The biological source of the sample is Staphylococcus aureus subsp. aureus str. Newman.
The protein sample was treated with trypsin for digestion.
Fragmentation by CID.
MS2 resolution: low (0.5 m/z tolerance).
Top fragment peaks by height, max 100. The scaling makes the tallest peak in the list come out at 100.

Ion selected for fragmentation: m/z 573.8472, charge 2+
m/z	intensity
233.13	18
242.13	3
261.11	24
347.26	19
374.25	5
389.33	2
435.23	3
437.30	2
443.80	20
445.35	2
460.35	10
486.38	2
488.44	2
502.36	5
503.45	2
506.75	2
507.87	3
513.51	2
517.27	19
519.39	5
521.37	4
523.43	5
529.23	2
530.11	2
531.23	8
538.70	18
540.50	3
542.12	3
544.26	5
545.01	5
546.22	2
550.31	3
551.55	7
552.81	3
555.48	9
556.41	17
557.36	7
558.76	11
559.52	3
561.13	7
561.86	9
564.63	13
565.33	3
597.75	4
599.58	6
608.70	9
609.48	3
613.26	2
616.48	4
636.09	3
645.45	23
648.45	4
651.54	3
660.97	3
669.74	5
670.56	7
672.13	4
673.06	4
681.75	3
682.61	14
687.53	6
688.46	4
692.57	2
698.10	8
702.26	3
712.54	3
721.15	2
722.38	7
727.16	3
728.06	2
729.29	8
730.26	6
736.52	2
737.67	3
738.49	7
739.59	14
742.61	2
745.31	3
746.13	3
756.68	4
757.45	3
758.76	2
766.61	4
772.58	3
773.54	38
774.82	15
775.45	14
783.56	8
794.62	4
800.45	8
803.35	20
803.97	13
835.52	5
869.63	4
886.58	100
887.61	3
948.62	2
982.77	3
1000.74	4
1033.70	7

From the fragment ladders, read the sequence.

Given a precursor m/z of 573.8472 and a charge of 2+, the neutral mass equals 1145.680 Da.

y series, read from the C-terminus, starting from water plus a proton (19.018):
y? 347.26: +328.24 = an unread stretch
y? 460.35: +113.09 = L/I
y? 531.23: +70.88 = A
y? 645.45: +114.22 = N
y? 773.54: +128.09 = K/Q
y? 886.58: +113.04 = L/I
y? 1033.70: +147.12 = F
Remainder from the last y ion to MH+: 112.99 = L/I

b ladder as read from the N-terminus, with a proton (1.007) as the base:
b2 261.11: +260.10 = a gap that could be E + M, or F + L/I, or L/I + M(+15.99), or P + Y
b3 374.25: +113.14 = L/I
b4 502.36: +128.11 = K/Q
b5 616.48: +114.12 = N
b7 800.45: +183.97 = a gap that could be A + L/I, or P + S
Interval from the last b ion to the full peptide (MH+ less H2O): 328.23 = an unread stretch

Sequence with mass gaps: LFL(K/Q)NAL[328.24 Da]. Mass does not tell L from I, so L stands for either.

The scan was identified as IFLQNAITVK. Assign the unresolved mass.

328.24 Da is TVK, whose residues add up to 328.211.
Total: 1145.681 Da calculated, 1145.680 Da from the precursor.

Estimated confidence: near certain, 99%
Matched peaks: 233.13 is a(2); 261.11 is b(2); 347.26 is y(3); 374.25 is b(3); 443.80 is y(8)²⁺; 460.35 is y(4); 502.36 is b(4); 517.27 is y(9)²⁺; 531.23 is y(5); 616.48 is b(5); 645.45 is y(6); 773.54 is y(7); 783.56 is b(7)-NH3; 800.45 is b(7); 886.58 is y(8); 887.61 is y(8) iso1; 1033.70 is y(9)